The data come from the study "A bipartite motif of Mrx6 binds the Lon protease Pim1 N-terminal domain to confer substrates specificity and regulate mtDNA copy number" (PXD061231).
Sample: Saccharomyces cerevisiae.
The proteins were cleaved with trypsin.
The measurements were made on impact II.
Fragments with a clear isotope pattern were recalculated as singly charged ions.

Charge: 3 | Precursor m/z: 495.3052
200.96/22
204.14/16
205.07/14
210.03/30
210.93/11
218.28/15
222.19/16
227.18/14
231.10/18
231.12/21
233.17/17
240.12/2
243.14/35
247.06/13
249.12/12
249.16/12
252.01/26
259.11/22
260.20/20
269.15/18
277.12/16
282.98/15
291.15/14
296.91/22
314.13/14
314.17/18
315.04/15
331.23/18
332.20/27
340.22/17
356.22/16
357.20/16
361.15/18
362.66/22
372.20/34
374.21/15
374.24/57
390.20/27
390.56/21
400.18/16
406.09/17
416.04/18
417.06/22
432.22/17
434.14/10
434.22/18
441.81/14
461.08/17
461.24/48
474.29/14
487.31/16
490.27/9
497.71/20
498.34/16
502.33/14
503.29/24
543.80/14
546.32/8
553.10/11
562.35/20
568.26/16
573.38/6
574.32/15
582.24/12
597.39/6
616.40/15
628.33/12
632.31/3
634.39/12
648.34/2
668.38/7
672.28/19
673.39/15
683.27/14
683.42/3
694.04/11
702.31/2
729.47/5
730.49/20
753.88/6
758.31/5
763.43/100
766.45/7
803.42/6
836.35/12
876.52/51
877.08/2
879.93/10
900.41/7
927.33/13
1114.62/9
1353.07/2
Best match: LIEQIPRLNFLK (prob. 90%)
PTMs: none | Formula: C70H118N18O17 | Monoisotopic mass: 1482.8922 Da | Explained intensity: 5% | Taxon: Saccharomyces cerevisiae | Measured neutral mass: 1482.894 Da
Fragment matches: {"y3²⁺": 204.14, "b2": 227.18, "y2": 260.20, "b3": 356.22, "y5": 634.39}